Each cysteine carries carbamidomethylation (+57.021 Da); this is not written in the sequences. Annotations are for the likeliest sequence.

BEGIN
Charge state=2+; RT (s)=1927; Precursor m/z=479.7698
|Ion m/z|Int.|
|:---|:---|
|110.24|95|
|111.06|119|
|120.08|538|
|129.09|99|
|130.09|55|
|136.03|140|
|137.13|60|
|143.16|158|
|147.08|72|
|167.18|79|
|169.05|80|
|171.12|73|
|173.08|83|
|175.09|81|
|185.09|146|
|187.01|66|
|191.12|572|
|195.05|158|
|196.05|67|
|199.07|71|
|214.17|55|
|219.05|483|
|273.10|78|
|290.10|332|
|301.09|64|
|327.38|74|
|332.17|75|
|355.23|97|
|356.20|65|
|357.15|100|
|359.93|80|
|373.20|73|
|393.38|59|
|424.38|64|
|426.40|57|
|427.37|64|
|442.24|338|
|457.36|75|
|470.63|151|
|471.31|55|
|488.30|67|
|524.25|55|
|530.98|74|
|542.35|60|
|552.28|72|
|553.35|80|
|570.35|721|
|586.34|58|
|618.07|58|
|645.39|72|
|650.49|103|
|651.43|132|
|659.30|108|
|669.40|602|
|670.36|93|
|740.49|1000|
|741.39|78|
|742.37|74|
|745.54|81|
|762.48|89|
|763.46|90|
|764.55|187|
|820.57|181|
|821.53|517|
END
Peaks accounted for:
y1: 185.09
y3: 355.23
y4: 442.24
y5: 570.35
y6: 669.40
y7: 740.49
b2: 219.05
b3: 290.10
y1-18: 167.18
y5-18: 552.28
y5-17: 553.35
y6-18: 651.43
b6-18: 586.34
a2: 191.12
parent-18^2+: 470.63
F immonium: 120.08
y6 iso1: 670.36
y7 iso1: 741.39
Ranking:
  AFAVQSAVR[+10.0083] (confidence 0.99)
PTMs: a heavy SILAC label on R9; Formula: C36[13C]6H69N9[15N]4O12; Calculated monoisotopic mass: 957.5271 Da; Error: -2.2 ppm; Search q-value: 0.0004; From protein: Ribosome biogenesis protein BMS1 homolog (BMS1, Q14692); Precursor neutral mass: 957.525 Da; Residues the ladder does not order: A1-F2, A7-V8

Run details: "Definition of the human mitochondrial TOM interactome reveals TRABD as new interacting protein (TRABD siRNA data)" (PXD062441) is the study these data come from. Sample organism: Homo sapiens. Conditions of this sample: strain: HEK293 Flp-In T-REx; material: whole cell lysate; medium: SILAC DMEM high glucose with 10% dialyzed FBS; time: 72 h after siRNA transfection; silac mix: TRABD siRNA versus non-targeting siRNA. Peptides were generated by digestion with trypsin. Setup: Orbitrap Ascend, HCD. MS2 resolution: low (0.5 m/z tolerance).